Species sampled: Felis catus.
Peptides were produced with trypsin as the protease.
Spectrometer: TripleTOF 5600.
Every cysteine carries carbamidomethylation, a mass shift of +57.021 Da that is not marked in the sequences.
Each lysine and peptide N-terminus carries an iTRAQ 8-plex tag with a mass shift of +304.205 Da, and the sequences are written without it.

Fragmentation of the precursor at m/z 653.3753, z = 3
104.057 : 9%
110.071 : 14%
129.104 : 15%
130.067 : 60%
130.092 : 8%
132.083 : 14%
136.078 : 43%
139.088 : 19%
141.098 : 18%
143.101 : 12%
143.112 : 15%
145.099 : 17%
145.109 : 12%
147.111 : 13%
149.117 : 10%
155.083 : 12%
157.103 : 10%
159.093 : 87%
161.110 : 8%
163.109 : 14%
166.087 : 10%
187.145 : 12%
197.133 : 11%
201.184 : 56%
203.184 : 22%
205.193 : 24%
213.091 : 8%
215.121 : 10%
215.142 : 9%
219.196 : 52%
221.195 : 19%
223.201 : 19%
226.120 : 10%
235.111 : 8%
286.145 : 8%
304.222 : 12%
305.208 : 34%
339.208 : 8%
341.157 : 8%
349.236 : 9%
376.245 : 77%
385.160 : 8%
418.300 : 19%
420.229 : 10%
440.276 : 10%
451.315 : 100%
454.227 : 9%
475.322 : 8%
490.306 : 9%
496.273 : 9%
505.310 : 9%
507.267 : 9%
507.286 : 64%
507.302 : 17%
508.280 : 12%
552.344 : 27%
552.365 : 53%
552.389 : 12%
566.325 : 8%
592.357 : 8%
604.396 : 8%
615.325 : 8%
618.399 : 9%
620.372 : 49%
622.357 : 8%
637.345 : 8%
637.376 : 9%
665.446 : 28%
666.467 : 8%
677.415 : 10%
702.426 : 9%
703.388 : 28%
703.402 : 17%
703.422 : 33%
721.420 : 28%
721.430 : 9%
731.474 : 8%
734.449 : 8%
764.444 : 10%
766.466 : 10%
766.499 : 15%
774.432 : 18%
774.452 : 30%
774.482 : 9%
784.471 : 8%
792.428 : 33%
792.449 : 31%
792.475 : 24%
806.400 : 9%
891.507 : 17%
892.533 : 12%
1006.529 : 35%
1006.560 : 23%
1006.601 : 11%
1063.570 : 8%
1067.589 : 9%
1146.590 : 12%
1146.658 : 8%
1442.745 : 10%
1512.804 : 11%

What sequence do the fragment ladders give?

The precursor's neutral mass is 1957.104 Da, given m/z 653.3753 and charge 3+.

y series, C-terminal residue first, counted from water plus a proton (19.018):
y1 451.315: +432.297 = K(+304.21)
y2 552.365: +101.050 = T
y3 665.446: +113.081 = L/I
y4 766.499: +101.053 = T
y6 1067.589: +301.090 = a gap (could be D + W, in either order)
MH+ exceeds the last y ion by 890.52, corresponding to a gap that this step does not resolve

In the b series, reading runs from the N-terminus and begins at a proton (1.007):
b1 376.245: +375.238 = A with the terminal +304.21
b2 507.286: +131.041 = M
b3 620.372: +113.086 = L/I
b4 721.420: +101.048 = T
b5 792.449: +71.029 = A
b6 891.507: +99.058 = V

Partial sequence: AMLTAV[301.090 Da]TLTK. I and L are not distinguished.

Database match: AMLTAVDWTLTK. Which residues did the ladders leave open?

Gap 301.090 -> DW (301.106)
Peptide mass: 1957.117 Da (calculated).

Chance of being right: 99%
Fragment assignments: y1 (451.32), immonium W (159.09), b1 (376.25), b2 (507.29), y2 (552.37), b3 (620.37), b5 (792.45), b5-H2O (774.45), y3 (665.45), b4 (721.42), b7 (1006.56), b4-H2O (703.40), b6 (891.51), y4 (766.50), y6 (1067.59)